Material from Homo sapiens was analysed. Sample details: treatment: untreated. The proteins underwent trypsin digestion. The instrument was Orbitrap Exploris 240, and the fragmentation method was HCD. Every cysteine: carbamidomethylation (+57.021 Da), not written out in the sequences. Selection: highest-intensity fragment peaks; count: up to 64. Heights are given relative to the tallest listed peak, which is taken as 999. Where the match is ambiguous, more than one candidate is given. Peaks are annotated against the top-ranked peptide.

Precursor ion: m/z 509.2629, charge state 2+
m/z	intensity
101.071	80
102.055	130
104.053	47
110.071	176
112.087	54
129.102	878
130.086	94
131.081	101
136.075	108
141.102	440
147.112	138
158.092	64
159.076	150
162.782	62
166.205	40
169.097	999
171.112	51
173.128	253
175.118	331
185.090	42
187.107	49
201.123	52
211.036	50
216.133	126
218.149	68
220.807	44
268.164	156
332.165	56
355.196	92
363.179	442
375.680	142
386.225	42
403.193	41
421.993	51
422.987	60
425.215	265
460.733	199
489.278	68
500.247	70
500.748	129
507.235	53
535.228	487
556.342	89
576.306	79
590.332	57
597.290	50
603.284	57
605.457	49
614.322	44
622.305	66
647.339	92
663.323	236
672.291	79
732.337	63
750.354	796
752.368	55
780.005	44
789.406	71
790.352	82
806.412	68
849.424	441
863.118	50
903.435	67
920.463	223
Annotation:
ion	m/z
y1	175.118
y3	363.179
y5	535.228
y6	663.323
y6^2+	332.165
y7	750.354
y7^2+	375.680
y8	849.424
y8^2+	425.215
y9	920.463
y9^2+	460.733
b2	169.097
b3	268.164
b4	355.196
y1-NH3	158.092
y7-H2O	732.337
y9-NH3	903.435
a2	141.102
prec-NH3^2+	500.748
int(AV)	171.112
int(VS)	187.107
int(SK)	216.133
imm M	104.053
imm R-NH3	112.087
Peptide: PAVSKGDGMR
Confidence: very high, 99%
Also possible: n/a
Elemental formula: C41H72N14O14S | Calculated monoisotopic mass: 1016.5073 Da | Precursor mass error: +3.9 ppm | Cleavages seen: 7 of 9 | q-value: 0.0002 | Order taken from the database: G6-D7, G8-M9